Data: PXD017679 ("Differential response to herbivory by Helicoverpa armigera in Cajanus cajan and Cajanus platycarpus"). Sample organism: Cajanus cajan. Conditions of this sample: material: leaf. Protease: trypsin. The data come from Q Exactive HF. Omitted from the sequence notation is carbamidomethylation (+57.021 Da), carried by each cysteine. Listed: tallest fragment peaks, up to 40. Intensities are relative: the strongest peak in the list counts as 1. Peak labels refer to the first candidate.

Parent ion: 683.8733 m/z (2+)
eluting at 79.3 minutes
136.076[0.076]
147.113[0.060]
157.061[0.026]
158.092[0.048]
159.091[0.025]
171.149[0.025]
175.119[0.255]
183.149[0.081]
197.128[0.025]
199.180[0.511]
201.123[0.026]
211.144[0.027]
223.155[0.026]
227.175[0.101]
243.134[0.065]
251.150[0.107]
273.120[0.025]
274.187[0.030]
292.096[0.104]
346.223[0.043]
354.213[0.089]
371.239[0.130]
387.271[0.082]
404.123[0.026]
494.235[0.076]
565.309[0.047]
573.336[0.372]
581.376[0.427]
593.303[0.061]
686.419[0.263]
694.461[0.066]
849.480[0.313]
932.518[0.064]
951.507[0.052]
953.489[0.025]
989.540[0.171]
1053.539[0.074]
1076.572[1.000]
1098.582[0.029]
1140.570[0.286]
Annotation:
175.119  y1 +R
274.187  y2 +V
387.271  y3 +I
573.336  y5 +GE
686.419  y6 +L
849.480  y7 +Y
1053.539  y9 +GM[Oxidation]
1140.570  y10 +S
227.175  b2 +LI
158.092  y1-NH3
932.518  y8-CH4SO
989.540  y9-CH4SO
1076.572  y10-CH4SO
199.180  a2
201.123  internal IS
243.134  internal EI
292.096  internal SGM[Oxidation]
136.076  imm Y
Interpretation: LISGM[Oxidation]YLGEIVR
Reliability: firm, 99%
Mods: oxidation on M5 | Formula: C61H103N15O18S | Calculated monoisotopic mass: 1365.7326 Da | Mass error: -0.4 ppm | Explained intensity: 72% | Cleavages seen: 8 of 11 | Precursor neutral mass: 1365.732 Da | Order not shown by the fragments: G4-M5, G8-E9